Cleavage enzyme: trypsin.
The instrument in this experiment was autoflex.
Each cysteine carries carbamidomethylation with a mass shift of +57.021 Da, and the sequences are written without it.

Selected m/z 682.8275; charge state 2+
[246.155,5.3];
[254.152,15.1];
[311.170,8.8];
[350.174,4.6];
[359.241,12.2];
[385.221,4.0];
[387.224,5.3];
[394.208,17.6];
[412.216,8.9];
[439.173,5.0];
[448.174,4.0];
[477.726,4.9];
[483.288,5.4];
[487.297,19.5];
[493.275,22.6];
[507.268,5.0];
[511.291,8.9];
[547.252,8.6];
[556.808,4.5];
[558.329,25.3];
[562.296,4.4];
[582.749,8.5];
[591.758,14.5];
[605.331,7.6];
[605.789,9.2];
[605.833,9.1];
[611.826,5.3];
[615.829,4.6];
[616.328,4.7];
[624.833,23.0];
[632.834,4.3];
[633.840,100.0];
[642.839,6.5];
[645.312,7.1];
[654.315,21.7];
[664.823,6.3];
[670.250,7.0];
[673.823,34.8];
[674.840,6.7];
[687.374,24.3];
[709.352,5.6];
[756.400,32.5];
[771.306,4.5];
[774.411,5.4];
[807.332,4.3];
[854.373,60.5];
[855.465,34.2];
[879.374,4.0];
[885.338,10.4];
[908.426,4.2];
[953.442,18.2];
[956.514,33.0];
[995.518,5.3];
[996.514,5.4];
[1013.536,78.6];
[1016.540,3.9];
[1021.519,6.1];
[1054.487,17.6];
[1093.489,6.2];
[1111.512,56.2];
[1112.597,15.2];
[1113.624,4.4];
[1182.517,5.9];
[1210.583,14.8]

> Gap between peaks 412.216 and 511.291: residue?
A difference of 99.075 is observed; it matches valine (V), residue mass 99.068.

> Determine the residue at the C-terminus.
R (arginine).

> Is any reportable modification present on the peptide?
Yes, record phosphorylation on S7.

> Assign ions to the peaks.
246.155 = y2, 254.152 = b3, 311.170 = b4, 359.241 = y3, 394.208 = b5-H2O, 412.216 = b5, 483.288 = a6, 487.297 = y4, 493.275 = b6-H2O, 507.268 = y10-H3PO4++, 511.291 = b6, 547.252 = y10-H2O++, 556.808 = y11-H3PO4++, 558.329 = y5, 605.331 = y12-H3PO4++, 605.789 = y11++, 605.833 = y12-H3PO4++ isotope, 633.840 = parent-H3PO4++, 645.312 = y12-H2O++, 654.315 = y12++, 673.823 = parent-H2O++, 687.374 = y6, 709.352 = b8-H3PO4, 756.400 = y7-H3PO4, 807.332 = b8, 854.373 = y7, 855.465 = y8-H3PO4, 953.442 = y8, 956.514 = y9-H3PO4, 1013.536 = y10-H3PO4, 1021.519 = b11-H3PO4, 1054.487 = y9, 1093.489 = y10-H2O, 1111.512 = y10, 1112.597 = y11-H3PO4, 1210.583 = y11

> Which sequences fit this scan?
GPVGTVS[Phospho]EAQLAR, very high, 99%

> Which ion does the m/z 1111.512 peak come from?
m/z 1111.512 is assigned as y10, that is, the last 10 residues (GTVSEAQLAR), charge 1+.